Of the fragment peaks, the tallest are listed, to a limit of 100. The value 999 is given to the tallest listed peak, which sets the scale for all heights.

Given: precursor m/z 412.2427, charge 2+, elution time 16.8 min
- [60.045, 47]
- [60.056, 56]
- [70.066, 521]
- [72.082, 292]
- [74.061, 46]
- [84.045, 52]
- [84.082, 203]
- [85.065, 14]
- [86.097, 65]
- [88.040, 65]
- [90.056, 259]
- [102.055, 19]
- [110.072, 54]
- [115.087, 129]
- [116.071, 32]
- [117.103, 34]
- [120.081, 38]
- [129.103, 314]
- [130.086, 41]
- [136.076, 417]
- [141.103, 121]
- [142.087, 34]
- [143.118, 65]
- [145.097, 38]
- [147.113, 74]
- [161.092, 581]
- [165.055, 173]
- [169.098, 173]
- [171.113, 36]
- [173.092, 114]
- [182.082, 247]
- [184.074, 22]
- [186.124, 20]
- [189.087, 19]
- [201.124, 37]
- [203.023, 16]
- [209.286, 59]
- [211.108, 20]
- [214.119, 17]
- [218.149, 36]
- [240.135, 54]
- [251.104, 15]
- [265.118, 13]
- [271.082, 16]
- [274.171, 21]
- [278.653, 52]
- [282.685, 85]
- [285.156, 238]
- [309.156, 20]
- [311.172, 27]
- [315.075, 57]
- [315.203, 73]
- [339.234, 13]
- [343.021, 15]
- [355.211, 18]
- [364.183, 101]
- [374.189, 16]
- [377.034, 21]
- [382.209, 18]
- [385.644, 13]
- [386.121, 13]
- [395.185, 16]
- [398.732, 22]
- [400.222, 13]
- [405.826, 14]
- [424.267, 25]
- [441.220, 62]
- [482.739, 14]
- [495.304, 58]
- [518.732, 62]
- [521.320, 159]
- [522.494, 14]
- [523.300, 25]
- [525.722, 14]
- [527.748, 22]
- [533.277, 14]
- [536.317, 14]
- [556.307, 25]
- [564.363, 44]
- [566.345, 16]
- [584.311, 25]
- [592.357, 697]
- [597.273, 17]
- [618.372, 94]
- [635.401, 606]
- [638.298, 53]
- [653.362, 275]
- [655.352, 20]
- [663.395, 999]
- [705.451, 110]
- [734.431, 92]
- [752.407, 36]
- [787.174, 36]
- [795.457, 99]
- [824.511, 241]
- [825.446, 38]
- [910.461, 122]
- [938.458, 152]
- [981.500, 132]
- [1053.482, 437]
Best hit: AVRPPAAAA, 0.98
PTMs: none
Elemental formula: C36H62N12O10
Calculated monoisotopic mass: 822.4712 Da
Matched intensity: 45%
Bonds covered: 6 of 8
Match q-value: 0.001
Stretches of unproven order: A1-V2, R3-P4
Identified fragments:
90.056 y1
161.092 y2
400.222 y5
171.113 b2
424.267 b4
521.320 b5
592.357 b6
663.395 b7
734.431 b8
214.119 y3-H2O
285.156 y4-H2O
143.118 a2
564.363 a6
635.401 a7
240.135 int. PAA
311.172 int. PAAA
70.066 immonium P
72.082 immonium V

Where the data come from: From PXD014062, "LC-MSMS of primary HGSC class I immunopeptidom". Organism: Homo sapiens. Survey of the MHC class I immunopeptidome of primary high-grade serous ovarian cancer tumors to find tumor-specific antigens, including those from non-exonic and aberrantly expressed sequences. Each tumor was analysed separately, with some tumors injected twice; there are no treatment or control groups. The sample: material: ovarian tumor tissue; clinical group: high-grade serous ovarian carcinoma; extract: MHC class I immunoprecipitated peptides (W6/32). Measurement was carried out with no protease digestion. The experiment used Q Exactive HF as its mass spectrometer.